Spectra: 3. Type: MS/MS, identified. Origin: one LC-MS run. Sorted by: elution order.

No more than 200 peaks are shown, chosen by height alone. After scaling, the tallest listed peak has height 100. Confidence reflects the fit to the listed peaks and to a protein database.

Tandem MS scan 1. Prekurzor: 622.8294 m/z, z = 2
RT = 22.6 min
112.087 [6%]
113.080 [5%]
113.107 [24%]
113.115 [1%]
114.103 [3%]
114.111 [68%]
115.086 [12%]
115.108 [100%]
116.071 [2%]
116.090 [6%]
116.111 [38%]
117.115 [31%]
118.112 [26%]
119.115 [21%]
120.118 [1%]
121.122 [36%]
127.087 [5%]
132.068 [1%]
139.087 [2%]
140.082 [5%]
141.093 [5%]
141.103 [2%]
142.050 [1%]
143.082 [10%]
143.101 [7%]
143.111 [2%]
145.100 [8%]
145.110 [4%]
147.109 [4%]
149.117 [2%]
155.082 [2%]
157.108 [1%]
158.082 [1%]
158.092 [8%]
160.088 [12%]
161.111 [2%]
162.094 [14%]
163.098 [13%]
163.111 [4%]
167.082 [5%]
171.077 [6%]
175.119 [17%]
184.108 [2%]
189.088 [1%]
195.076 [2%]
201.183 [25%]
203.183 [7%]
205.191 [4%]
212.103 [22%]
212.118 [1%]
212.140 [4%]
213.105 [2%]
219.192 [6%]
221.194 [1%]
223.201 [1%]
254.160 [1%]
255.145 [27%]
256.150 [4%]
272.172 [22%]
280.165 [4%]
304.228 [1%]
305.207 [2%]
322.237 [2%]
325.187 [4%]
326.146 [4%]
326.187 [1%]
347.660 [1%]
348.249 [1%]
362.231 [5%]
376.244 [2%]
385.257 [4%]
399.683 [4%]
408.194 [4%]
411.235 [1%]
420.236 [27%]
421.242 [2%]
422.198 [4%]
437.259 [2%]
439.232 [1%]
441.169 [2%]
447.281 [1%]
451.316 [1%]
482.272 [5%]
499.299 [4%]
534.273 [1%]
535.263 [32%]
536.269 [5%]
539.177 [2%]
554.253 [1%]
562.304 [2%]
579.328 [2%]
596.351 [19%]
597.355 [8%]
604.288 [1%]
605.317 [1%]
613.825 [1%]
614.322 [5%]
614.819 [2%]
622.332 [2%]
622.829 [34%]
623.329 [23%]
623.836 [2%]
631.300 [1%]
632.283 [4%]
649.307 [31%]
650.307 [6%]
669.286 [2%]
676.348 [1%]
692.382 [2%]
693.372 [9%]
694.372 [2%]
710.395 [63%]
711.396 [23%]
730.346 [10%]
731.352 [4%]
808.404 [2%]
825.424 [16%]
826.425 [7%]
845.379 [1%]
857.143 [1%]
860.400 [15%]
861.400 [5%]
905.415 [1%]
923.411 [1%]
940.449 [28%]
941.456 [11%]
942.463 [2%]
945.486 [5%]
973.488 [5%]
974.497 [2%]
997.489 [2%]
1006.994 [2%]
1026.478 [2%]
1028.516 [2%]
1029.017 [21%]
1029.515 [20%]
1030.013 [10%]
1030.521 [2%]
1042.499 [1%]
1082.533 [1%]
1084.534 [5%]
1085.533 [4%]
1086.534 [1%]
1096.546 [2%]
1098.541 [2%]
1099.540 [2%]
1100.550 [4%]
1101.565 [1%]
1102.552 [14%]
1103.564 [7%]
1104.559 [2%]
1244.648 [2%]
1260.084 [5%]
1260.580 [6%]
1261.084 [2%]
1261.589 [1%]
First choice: (itraq8)-DDNPNLPR
Confidence: 99%
Precursor error: -1.7 ppm; Protein match: Albumin (ALB, P02768); Order not shown by the fragments: none
Peak assignments: 112.087: imm R-NH3 | 113.107: reporter | 113.115: reporter | 114.103: reporter | 114.111: reporter | 115.108: reporter | 116.111: reporter | 117.115: reporter | 118.112: reporter | 119.115: reporter | 120.118: reporter | 121.122: reporter | 157.108: y1-H2O | 158.092: y1-NH3 | 175.119: y1 | 184.108: internal-NP-CO | 212.103: internal-NP | 213.105: internal-NP iso1 | 254.160: y2-H2O | 255.145: y2-NH3 | 256.150: y2-NH3 iso1 | 272.172: y2 | 325.187: internal-PNL | 326.146: internal-NPN | 326.187: internal-PNL iso1 | 385.257: y3 | 420.236: b1 | 421.242: b1 iso1 | 439.232: internal-NPNL | 441.169: internal-DNPN | 482.272: y4-NH3 | 499.299: y4 | 535.263: b2 | 536.269: b2 iso1 | 579.328: y5-NH3 | 596.351: y5 | 597.355: y5 iso1 | 613.825: precursor-H2O²⁺ | 614.322: precursor-NH3²⁺ | 614.819: precursor-NH3²⁺ iso1 | 622.829: precursor²⁺ | 623.329: precursor²⁺ iso1 | 623.836: precursor²⁺ iso2 | 631.300: b3-H2O | 632.283: b3-NH3 | 649.307: b3 | 650.307: b3 iso1 | 693.372: y6-NH3 | 694.372: y6-NH3 iso1 | 710.395: y6 | 711.396: y6 iso1 | 808.404: y7-NH3 | 825.424: y7 | 826.425: y7 iso1 | 860.400: b5 | 861.400: b5 iso1 | 973.488: b6 | 974.497: b6 iso1 | 1244.648: precursor

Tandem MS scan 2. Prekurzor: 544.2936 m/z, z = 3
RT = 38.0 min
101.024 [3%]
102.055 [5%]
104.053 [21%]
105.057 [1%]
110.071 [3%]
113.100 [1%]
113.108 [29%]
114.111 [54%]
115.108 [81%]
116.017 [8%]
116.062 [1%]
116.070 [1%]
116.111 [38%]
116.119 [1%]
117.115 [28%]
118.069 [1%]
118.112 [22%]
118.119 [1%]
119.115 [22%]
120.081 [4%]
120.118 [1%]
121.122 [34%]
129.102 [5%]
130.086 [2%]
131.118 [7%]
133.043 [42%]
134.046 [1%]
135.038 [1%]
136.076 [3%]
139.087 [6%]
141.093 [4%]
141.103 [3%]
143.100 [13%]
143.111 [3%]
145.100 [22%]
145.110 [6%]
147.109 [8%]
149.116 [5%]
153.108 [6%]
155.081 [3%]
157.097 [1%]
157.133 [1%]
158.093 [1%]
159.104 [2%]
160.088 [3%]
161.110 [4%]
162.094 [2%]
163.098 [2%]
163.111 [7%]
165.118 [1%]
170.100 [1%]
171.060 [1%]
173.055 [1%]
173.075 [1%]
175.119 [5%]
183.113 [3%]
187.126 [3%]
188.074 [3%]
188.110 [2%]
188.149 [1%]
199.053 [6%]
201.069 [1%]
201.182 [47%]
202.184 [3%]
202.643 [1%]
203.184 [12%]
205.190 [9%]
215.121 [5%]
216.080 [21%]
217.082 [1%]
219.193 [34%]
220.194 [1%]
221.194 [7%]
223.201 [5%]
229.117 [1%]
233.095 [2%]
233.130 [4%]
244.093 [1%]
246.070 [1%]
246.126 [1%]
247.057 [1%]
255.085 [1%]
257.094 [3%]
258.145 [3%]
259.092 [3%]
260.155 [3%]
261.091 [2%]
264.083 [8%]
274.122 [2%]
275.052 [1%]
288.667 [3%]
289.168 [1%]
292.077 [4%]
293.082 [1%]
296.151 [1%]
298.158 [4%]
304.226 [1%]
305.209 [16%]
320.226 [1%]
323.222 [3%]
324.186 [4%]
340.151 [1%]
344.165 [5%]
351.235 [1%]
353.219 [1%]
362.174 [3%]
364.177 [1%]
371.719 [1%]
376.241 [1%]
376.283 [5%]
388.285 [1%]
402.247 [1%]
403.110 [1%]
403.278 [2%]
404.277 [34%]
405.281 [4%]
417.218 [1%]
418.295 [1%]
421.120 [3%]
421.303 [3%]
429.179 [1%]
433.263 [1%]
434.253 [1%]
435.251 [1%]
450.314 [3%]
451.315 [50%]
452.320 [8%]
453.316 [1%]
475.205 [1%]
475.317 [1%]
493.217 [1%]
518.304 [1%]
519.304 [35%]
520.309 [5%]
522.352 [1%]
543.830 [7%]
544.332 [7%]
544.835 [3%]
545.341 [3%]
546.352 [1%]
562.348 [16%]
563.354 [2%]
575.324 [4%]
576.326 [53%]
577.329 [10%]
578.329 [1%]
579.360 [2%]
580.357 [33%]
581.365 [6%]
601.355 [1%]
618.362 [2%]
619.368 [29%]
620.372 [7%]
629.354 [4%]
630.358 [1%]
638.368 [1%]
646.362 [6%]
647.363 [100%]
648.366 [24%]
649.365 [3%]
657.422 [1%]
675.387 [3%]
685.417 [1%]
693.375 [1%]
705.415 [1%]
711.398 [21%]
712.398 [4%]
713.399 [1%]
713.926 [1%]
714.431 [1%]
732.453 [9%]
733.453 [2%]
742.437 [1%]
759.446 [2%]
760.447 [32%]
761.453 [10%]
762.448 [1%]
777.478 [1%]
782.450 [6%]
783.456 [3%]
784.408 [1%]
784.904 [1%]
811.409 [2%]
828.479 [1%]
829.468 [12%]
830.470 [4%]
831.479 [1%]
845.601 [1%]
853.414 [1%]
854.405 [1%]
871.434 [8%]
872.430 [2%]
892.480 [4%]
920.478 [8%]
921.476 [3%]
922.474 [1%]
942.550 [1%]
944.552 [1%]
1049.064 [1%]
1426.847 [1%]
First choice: (itraq8)-VDGALC(cam)MEK(itraq8)
Confidence: 99%
Precursor error: -5.5 ppm; Protein match: Hemopexin (HPX, P02790); Order not shown by the fragments: none
Peak assignments: 102.055: imm E | 104.053: imm M | 105.057: imm M iso1 | 113.108: reporter | 114.111: reporter | 115.108: reporter | 116.111: reporter | 116.119: reporter | 117.115: reporter | 118.112: reporter | 118.119: reporter | 119.115: reporter | 120.118: reporter | 121.122: reporter | 133.043: imm C(cam) | 134.046: imm C(cam) iso1 | 173.055: internal-DG | 233.095: internal-ME-CO | 244.093: internal-DGA | 246.126: internal-LC(cam)-CO | 261.091: internal-ME | 264.083: internal-C(cam)M-CO | 274.122: internal-LC(cam) | 292.077: internal-C(cam)M | 293.082: internal-C(cam)M iso1 | 305.209: whole tag | 376.283: a1 | 403.110: internal-C(cam)ME-H2O | 404.277: b1 | 405.281: b1 iso1 | 421.120: internal-C(cam)ME | 451.315: y1 | 452.320: y1 iso1 | 519.304: b2 | 520.309: b2 iso1 | 562.348: y2-H2O | 563.354: y2-H2O iso1 | 576.326: b3 | 577.329: b3 iso1 | 578.329: b3 iso2 | 580.357: y2 | 581.365: y2 iso1 | 619.368: a4 | 620.372: a4 iso1 | 629.354: b4-H2O | 630.358: b4-H2O iso1 | 647.363: b4 | 648.366: b4 iso1 | 649.365: b4 iso2 | 711.398: y3 | 712.398: y3 iso1 | 713.399: y3 iso2 | 732.453: a5 | 733.453: a5 iso1 | 742.437: b5-H2O | 760.447: b5 | 761.453: b5 iso1 | 853.414: y4-H2O | 854.405: y4-NH3 | 871.434: y4 | 872.430: y4 iso1 | 892.480: a6 | 920.478: b6 | 921.476: b6 iso1 | 922.474: b6 iso2

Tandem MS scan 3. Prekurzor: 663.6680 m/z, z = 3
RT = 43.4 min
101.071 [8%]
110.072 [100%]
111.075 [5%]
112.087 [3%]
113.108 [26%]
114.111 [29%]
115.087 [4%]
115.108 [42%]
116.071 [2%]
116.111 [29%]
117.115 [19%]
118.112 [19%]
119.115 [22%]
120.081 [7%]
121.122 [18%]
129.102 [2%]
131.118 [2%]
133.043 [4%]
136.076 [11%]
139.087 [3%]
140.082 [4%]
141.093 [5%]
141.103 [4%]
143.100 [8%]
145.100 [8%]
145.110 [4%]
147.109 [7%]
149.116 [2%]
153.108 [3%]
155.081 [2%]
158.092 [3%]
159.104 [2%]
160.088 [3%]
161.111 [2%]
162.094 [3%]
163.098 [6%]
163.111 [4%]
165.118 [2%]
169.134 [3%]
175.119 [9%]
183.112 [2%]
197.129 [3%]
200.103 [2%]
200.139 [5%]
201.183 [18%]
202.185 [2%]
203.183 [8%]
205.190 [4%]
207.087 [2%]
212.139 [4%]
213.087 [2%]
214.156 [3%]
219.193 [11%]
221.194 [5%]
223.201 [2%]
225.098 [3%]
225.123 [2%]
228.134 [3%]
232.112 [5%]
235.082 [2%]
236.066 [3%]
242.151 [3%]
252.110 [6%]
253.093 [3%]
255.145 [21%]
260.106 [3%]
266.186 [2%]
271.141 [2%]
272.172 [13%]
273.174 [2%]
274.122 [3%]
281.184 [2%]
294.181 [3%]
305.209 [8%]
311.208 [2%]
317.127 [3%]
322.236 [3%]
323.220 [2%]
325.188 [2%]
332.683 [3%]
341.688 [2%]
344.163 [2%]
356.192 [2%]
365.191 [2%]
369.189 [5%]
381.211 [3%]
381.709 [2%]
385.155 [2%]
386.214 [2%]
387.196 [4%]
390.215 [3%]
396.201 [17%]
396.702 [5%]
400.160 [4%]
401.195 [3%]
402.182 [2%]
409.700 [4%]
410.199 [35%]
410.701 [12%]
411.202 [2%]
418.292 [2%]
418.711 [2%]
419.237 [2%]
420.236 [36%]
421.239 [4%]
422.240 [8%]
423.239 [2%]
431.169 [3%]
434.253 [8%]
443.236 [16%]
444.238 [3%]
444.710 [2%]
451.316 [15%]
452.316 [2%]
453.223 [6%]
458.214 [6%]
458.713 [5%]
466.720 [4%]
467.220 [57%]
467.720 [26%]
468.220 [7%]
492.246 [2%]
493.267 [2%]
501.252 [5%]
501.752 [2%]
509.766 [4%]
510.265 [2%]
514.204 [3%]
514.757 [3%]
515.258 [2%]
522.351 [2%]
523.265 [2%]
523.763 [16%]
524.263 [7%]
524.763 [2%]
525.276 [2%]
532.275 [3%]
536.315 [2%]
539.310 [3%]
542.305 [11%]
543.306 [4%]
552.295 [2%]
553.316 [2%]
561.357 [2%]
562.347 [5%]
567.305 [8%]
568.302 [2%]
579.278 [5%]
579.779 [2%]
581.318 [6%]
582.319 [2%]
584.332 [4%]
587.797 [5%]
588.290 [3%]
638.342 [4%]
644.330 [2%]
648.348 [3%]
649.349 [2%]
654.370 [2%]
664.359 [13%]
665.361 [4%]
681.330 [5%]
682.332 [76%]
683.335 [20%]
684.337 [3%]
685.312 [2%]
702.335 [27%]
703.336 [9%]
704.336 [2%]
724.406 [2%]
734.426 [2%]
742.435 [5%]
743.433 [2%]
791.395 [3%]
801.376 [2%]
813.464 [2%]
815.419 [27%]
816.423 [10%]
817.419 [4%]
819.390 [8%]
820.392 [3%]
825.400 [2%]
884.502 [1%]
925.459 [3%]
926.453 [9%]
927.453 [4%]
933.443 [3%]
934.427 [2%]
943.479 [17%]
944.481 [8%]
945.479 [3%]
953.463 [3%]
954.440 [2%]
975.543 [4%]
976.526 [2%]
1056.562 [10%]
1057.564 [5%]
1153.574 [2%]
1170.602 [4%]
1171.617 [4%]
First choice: (itraq8)-DFDHNLQLC(cam)VGNPR
Confidence: 99%
Precursor error: -1.0 ppm; Protein match: Chymase (CMA1, P23946); Order not shown by the fragments: none
Peak assignments: 101.071: imm Q | 110.072: imm H | 111.075: imm H iso1 | 112.087: imm R-NH3 | 113.108: reporter | 114.111: reporter | 115.108: reporter | 116.111: reporter | 117.115: reporter | 118.112: reporter | 119.115: reporter | 121.122: reporter | 133.043: imm C(cam) | 158.092: y1-NH3 | 175.119: y1 | 200.139: internal-NL-CO | 214.156: internal-LQ-CO | 225.098: internal-DH-CO | 228.134: internal-NL | 232.112: internal-C(cam)V-CO | 242.151: internal-LQ | 252.110: internal-HN | 253.093: internal-DH | 255.145: y2-NH3 | 260.106: internal-C(cam)V | 271.141: internal-VGN | 272.172: y2 | 273.174: y2 iso1 | 274.122: internal-LC(cam) | 317.127: internal-C(cam)VG | 356.192: internal-NLQ | 365.191: internal-HNL | 369.189: y3-NH3 | 386.214: y3 | 400.160: internal-FDH | 401.195: b4-H2O²⁺ | 402.182: internal-QLC(cam) | 410.199: b4²⁺ | 410.701: b4²⁺ iso1 | 411.202: b4²⁺ iso2 | 420.236: b1 | 421.239: b1 iso1 | 431.169: internal-C(cam)VGN | 443.236: y4 | 444.238: y4 iso1 | 458.214: b5-H2O²⁺ | 458.713: b5-H2O²⁺ iso1 | 467.220: b5²⁺ | 467.720: b5²⁺ iso1 | 468.220: b5²⁺ iso2 | 501.252: internal-QLC(cam)V | 514.204: internal-FDHN | 514.757: b6-H2O²⁺ | 515.258: b6-H2O²⁺ iso1 | 523.763: b6²⁺ | 524.263: b6²⁺ iso1 | 524.763: b6²⁺ iso2 | 525.276: y5-NH3 | 539.310: a2 | 542.305: y5 | 543.306: y5 iso1 | 567.305: b2 | 579.278: b7-NH3²⁺ | 579.779: b7-NH3²⁺ iso1 | 587.797: b7²⁺ | 644.330: b8²⁺ | 682.332: b3 | 683.335: b3 iso1 | 684.337: b3 iso2 | 685.312: y6-NH3 | 702.335: y6 | 703.336: y6 iso1 | 704.336: y6 iso2 | 791.395: a4 | 801.376: b4-H2O | 815.419: y7 | 816.423: y7 iso1 | 817.419: y7 iso2 | 819.390: b4 | 820.392: b4 iso1 | 926.453: y8-NH3 | 927.453: y8-NH3 iso1 | 933.443: b5 | 943.479: y8 | 944.481: y8 iso1 | 945.479: y8 iso2 | 1056.562: y9 | 1057.564: y9 iso1 | 1153.574: y10-NH3 | 1170.602: y10

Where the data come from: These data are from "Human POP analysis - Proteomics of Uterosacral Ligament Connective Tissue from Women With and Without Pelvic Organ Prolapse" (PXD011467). The material is from Homo sapiens. The digest was prepared with trypsin. The experiment used Q Exactive as its mass spectrometer.